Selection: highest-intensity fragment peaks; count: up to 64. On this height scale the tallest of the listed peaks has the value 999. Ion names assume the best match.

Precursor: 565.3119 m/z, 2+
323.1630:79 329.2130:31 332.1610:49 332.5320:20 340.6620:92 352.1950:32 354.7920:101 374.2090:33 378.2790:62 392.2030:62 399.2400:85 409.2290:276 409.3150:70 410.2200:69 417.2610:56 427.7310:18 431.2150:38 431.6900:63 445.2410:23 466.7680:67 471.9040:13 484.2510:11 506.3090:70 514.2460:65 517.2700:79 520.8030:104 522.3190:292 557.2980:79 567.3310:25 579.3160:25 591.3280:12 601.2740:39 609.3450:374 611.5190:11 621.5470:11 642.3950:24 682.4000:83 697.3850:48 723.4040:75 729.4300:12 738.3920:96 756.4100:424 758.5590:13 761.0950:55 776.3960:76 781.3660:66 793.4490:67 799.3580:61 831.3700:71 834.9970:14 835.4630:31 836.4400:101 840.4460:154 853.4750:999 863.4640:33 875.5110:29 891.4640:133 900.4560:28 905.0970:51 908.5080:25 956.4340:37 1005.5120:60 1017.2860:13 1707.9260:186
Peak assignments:
PFS internal 332.1610
b3 374.2090
y3-NH3 392.2030
y3 409.2290
y4 522.3190
y5-H2O 591.3280
y5 609.3450
y6-H2O 738.3920
y6 756.4100
y7-H2O 835.4630
y7-NH3 836.4400
y7 853.4750
Assignment: YLPFSLPHR (prob. 0.99)
Mass error: +1.1 ppm | Intensity explained: 49% | Protein's organism: Homo sapiens | Specificity: one end was not made by the enzyme | Order taken from the database: Y1-L2, P7-R9

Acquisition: Sample organism: Homo sapiens. Digest: trypsin. These spectra were measured on maXis.